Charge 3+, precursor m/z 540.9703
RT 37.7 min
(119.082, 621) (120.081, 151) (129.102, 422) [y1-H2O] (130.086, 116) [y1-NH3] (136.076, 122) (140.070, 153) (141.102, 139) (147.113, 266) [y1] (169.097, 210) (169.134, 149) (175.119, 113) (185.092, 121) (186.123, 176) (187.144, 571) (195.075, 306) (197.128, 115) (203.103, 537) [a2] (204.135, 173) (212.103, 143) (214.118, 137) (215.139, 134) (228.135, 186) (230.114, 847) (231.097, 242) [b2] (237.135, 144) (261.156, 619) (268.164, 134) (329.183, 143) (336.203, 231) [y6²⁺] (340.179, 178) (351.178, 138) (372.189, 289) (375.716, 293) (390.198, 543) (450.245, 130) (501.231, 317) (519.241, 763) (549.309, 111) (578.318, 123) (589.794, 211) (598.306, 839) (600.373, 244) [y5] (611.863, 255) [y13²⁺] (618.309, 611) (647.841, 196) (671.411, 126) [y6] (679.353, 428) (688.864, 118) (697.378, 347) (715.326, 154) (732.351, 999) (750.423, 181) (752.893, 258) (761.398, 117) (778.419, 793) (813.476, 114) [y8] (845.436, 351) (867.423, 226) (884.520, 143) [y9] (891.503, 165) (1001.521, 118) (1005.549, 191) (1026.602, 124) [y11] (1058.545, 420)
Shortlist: {"TEPAPVAAAAAAPVEKK": "90%"}
Mods: none; Chemical formula: C72H121N19O23; Error: +0.5 ppm; Protein match: Uncharacterized protein (Esi_0311_0009, D7FWQ9); Taxon: Ectocarpus siliculosus; Observed mass: 1619.889 Da

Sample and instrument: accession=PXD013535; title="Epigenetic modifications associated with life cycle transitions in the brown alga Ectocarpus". Organism: Ectocarpus siliculosus. Conditions of this sample: strain: Ec32; material: histones from isolated nuclei; extract: acid-extracted histones, SDS-PAGE gel band, protease digest. Protein digestion was performed with trypsin. Instrument used: Q Exactive HF-X. Fragmentation used: HCD.